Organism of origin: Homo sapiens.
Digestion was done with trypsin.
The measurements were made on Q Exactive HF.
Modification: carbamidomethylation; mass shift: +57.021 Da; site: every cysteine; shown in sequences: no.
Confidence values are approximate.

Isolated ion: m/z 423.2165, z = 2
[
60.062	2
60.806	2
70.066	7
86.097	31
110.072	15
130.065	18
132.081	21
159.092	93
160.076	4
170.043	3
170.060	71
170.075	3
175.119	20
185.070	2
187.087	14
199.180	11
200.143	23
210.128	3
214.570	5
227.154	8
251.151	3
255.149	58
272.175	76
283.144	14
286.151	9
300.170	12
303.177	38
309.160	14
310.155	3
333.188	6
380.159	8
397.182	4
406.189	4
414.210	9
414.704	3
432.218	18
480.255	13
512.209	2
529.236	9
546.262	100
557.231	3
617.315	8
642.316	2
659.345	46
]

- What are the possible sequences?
  WIADGQR, probable

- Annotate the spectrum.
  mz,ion
86.097,L/I immonium
159.092,W immonium
175.119,y1
272.175,a2
286.151,y2-NH3
300.170,b2
303.177,y2
414.210,precursor-H2O^2+
414.704,precursor-NH3^2+
529.236,y5-NH3
546.262,y5
642.316,y6-NH3
659.345,y6

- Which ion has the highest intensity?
  The ion observed at m/z 546.262 is y5. It represents the last 5 residues (ADGQR), charge 1+.